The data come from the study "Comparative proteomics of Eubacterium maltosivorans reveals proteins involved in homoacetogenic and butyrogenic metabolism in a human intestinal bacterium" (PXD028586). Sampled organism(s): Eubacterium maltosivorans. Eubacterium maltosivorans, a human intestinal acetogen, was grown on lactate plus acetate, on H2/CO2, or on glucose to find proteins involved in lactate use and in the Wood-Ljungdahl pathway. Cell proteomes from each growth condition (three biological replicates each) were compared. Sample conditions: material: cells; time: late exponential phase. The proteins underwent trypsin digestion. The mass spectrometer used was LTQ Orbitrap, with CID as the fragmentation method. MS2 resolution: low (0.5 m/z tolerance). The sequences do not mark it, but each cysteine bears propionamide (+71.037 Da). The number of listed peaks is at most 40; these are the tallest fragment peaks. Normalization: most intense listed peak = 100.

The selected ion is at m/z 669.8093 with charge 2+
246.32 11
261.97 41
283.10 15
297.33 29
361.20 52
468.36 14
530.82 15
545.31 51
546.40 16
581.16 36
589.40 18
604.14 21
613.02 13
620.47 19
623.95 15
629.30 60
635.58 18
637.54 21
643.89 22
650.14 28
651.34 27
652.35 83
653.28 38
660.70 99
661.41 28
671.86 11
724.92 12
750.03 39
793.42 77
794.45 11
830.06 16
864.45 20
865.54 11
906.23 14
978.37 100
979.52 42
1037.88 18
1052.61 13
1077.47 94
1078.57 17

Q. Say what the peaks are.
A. 545.31: y5, 793.42: y7 +TM[Oxidation], 864.45: y8 +A, 978.37: y9 +N, 1077.47: y10 +V, 613.02: y11++ +M[Oxidation], 261.97: b2 +NM[Oxidation], 361.20: b3 +V, 629.30: b6-H2O, 660.70: parent-H2O++, 546.40: y5 M+1, 794.45: y7 M+1, 865.54: y8 M+1, 979.52: y9 M+1, 1078.57: y10 M+1

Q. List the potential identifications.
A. NM[Oxidation]VNATM[Oxidation]EGLAR
Reliability: almost certain
Alternative assignments: n/a

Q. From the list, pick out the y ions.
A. y5, y7, y8, y9, y10 and y11.

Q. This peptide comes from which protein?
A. Small ribosomal subunit protein uS5 (rpsE, A0A4P9CAI4), residues 137 to 148.

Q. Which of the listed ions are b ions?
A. b2 and b3.